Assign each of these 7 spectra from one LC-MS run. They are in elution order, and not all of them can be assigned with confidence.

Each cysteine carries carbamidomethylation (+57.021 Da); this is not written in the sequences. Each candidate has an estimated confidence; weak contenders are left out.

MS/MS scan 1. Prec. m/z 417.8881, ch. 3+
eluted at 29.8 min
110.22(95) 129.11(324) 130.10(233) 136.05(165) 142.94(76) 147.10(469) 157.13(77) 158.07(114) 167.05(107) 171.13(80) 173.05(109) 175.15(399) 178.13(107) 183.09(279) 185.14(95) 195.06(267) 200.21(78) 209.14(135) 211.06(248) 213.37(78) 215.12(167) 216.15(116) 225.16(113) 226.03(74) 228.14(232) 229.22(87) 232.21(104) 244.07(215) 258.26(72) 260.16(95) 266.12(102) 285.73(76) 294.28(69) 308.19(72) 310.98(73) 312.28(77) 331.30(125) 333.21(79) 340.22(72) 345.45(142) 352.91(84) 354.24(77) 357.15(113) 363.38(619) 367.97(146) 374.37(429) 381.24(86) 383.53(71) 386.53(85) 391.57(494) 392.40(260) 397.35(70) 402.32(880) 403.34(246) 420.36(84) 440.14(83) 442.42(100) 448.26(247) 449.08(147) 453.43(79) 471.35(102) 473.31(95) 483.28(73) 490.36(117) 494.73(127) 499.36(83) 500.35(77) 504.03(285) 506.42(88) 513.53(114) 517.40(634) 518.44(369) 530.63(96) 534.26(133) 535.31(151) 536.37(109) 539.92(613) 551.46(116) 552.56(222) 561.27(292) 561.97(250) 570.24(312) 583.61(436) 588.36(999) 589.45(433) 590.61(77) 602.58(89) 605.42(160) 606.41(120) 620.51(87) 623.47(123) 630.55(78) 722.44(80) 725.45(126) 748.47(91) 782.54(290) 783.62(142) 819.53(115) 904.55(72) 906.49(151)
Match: LNELGHAN[+0.9840]GIGR
Estimated confidence: high
Bonds covered: 10 of 11; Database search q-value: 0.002; Protein's organism: Methylorubrum extorquens
Interpreted peaks: 110.22: immonium H; 157.13: y1-H2O; 175.15: y1; 200.21: a2; 228.14: b2; 232.21: y2; 340.22: b3-NH3; 357.15: b3; 363.38: y7++; 391.57: y8++; 402.32: y4; 403.34: y4 iso1; 448.26: y9++; 499.36: y5-H2O or a5; 517.40: y5; 570.24: y11++; 588.36: y6; 589.45: y6 iso1; 725.45: y7; 782.54: y8; 783.62: y8 iso1

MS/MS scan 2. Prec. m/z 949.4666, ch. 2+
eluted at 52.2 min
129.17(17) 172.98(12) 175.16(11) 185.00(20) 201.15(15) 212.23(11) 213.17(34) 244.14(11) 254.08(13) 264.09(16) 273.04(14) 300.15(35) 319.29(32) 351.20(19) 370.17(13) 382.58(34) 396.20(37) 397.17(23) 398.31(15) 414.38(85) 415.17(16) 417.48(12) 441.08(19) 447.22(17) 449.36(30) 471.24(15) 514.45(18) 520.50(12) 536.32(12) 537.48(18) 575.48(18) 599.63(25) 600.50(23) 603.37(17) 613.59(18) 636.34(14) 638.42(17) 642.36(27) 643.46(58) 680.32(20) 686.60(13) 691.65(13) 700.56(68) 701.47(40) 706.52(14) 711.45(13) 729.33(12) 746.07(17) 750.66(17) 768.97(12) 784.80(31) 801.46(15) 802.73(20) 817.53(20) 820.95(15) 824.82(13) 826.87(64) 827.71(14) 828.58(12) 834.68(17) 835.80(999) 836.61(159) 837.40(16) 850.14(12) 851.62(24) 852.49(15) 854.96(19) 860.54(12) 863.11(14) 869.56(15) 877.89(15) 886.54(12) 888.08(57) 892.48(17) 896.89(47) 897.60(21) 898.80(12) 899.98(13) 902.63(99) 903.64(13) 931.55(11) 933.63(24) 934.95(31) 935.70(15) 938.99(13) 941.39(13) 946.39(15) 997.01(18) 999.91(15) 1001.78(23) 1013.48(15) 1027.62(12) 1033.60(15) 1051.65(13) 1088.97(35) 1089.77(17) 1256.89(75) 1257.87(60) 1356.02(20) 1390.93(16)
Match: DLPN[+0.9840]SNPASVTTGPVQGSR
Estimated confidence: fairly high
Not ruled out: DLPNSN[+0.9840]PASVTTGPVQGSR - very low
The site of the modification is ambiguous.
Bonds covered: 7 of 18; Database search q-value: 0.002; Protein's organism: Methylorubrum extorquens
Interpreted peaks for the first candidate: 319.29: y3; 642.36: b6; 643.46: y6; 700.56: y7; 701.47: y7 iso1; 835.80: y17++; 897.60: b9; 898.80: b9 iso1; 902.63: y9; 903.64: y9 iso1; 1001.78: y10; 1256.89: y13; 1257.87: y13 iso1

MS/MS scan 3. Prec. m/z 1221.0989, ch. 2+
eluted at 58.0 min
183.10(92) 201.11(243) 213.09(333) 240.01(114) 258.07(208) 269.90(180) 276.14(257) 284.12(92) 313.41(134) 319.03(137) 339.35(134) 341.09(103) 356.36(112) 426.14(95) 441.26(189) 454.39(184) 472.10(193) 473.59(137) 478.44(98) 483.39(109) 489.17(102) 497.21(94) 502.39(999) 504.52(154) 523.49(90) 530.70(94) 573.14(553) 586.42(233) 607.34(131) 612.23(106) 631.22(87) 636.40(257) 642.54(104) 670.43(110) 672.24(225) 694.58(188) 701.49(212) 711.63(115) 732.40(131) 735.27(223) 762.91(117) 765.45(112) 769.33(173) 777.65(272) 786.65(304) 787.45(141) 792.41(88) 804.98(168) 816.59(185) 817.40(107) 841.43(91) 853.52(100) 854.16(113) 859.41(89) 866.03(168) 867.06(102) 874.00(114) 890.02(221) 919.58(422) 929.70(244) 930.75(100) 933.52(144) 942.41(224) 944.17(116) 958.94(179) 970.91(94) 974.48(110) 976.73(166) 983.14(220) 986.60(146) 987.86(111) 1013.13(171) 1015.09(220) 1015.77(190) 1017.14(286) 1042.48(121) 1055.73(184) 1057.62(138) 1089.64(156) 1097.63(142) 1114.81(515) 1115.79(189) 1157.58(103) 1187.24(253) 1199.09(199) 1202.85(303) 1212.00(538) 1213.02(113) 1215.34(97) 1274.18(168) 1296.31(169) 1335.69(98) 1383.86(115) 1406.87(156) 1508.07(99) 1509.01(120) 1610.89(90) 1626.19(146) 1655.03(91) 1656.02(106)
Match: VLAESGGATFTAYDQIDKAPEEK picked at isotope +1
Estimated confidence: high
Bonds covered: 13 of 22; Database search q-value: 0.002
Interpreted peaks: 213.09: b2; 276.14: y2; 284.12: b3; 502.39: y4; 573.14: y5; 586.42: a7; 701.49: y6; 786.65: b9; 816.59: y7; 817.40: y7 iso1; 929.70: y8; 930.75: y8 iso1; 933.52: b10; 1057.62: y9; 1114.81: y21++; 1212.00: parent-H2O++; 1335.69: y11; 1383.86: b14; 1406.87: y12; 1655.03: y14; 1656.02: y14 iso1

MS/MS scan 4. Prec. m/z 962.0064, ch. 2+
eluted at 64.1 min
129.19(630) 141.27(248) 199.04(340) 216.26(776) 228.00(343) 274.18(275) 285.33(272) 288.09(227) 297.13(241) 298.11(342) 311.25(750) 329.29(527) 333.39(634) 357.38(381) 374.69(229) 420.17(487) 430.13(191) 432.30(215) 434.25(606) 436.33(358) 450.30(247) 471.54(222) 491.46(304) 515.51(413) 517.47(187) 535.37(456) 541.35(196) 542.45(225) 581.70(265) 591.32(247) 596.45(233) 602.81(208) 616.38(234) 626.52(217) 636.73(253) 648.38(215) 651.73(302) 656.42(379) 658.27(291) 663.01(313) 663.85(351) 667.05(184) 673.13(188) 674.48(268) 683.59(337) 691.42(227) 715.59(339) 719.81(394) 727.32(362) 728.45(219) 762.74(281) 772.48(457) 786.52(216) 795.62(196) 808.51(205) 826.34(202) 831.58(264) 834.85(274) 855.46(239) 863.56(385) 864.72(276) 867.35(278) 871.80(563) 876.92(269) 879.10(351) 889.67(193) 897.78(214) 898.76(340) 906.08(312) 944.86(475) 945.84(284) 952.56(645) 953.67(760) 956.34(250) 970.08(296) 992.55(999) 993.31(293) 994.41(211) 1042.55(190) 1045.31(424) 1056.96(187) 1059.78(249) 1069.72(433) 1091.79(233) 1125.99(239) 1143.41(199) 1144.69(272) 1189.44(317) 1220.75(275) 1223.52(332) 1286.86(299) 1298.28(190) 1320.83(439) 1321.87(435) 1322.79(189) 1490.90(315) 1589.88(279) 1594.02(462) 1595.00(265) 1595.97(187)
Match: SKISWTQVETGSAITWK picked at isotope +1
Estimated confidence: high
Bonds covered: 9 of 16; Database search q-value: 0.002
Interpreted peaks: 129.19: y1-H2O; 216.26: b2; 311.25: b3-H2O; 329.29: b3; 333.39: y2; 432.30: y8++; 434.25: y3; 762.74: y7; 795.62: b15++; 831.58: b7; 863.56: y8; 952.56: parent-H2O++; 992.55: y9; 1042.55: b9-NH3; 1059.78: b9; 1091.79: y10; 1286.86: b12-H2O; 1320.83: y12; 1321.87: y12 iso1; 1589.88: b15; 1594.02: y14; 1595.00: y14 iso1

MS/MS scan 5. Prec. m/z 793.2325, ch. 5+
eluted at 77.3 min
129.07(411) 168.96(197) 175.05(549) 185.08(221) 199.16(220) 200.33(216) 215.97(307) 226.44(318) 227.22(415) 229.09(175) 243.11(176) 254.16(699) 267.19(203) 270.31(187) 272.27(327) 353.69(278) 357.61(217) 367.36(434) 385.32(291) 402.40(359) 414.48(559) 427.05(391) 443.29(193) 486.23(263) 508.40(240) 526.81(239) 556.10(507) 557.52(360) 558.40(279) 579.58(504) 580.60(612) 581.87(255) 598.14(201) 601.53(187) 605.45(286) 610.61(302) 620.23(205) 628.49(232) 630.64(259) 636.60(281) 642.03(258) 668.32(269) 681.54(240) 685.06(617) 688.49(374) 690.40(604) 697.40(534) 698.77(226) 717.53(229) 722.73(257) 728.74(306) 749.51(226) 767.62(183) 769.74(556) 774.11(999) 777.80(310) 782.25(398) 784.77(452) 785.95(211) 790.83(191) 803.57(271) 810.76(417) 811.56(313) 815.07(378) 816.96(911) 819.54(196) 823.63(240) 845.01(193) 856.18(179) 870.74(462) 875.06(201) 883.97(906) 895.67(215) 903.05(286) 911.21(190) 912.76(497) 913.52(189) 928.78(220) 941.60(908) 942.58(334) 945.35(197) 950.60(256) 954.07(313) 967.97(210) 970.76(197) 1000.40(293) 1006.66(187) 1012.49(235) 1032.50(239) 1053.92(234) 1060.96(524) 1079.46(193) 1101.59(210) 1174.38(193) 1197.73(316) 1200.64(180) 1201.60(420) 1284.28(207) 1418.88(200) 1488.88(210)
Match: none found

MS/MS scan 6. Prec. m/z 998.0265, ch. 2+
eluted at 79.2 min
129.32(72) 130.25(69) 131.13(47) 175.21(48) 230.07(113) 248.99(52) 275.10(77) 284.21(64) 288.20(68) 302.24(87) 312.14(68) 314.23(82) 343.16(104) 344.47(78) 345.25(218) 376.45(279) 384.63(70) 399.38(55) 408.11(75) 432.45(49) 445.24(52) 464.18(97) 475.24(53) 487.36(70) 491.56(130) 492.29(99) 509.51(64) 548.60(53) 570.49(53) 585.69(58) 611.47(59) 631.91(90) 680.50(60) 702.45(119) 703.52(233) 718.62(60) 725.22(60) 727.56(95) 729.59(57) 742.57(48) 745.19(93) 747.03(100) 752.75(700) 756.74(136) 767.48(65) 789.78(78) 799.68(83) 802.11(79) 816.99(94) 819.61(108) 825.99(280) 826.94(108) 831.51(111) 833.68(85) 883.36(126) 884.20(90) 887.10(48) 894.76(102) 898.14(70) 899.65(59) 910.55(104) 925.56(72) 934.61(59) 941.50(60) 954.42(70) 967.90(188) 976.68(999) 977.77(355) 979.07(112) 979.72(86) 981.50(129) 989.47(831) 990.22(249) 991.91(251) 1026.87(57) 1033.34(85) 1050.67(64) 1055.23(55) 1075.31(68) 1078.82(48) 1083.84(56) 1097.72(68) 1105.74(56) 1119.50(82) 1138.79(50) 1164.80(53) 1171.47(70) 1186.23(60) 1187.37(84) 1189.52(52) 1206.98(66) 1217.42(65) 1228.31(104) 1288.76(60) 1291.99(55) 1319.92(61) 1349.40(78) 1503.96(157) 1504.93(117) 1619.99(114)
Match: [+43.0058]-SVDFPSLTKPLFEDTKK
Estimated confidence: medium
Interpreted peaks: 129.32: y1-H2O; 345.25: b3; 376.45: y3; 491.56: y4; 492.29: b4; 752.75: y13++; 767.48: y6; 989.47: parent-H2O++; 1097.72: b10-H2O; 1105.74: y9; 1319.92: y11; 1503.96: y13; 1504.93: b13; 1619.99: b14

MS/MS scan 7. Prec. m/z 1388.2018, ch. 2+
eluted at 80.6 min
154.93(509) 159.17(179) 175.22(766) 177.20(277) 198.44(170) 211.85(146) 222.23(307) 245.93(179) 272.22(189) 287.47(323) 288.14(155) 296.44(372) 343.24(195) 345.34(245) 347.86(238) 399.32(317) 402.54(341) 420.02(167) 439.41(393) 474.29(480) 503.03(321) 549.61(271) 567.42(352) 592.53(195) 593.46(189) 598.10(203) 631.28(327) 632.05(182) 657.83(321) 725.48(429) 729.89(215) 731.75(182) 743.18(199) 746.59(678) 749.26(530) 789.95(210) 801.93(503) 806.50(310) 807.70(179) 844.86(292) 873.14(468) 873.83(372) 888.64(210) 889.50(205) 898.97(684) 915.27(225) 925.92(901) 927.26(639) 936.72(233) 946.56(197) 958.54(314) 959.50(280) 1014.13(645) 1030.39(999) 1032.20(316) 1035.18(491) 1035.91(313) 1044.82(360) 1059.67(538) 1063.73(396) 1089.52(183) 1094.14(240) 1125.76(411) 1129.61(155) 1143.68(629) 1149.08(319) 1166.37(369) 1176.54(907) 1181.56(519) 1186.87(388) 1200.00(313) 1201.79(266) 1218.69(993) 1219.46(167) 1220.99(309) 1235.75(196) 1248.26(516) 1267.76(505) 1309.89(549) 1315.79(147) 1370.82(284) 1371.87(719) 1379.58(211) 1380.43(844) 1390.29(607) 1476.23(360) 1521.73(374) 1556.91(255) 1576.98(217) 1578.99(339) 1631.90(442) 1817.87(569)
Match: SAASKADVIFLDLEDAVAPDDKEQAR picked at isotope +1
Estimated confidence: medium
Interpreted peaks: 159.17: b2; 175.22: y1; 245.93: y2; 631.28: b7 or y5; 746.59: y6; 958.54: y8; 1201.79: b12-NH3; 1218.69: b12; 1379.58: parent-NH3++; 1556.91: y14

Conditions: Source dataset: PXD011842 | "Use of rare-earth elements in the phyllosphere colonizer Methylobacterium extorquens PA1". The material is from Methylorubrum extorquens PA1. The sample: strain: PA1; material: bacterial cells. The digest was prepared with trypsin. The fragmentation method was HCD, and the measurements were made on Orbitrap Fusion. Fragments were measured at unit resolution, so match them within 0.5 m/z.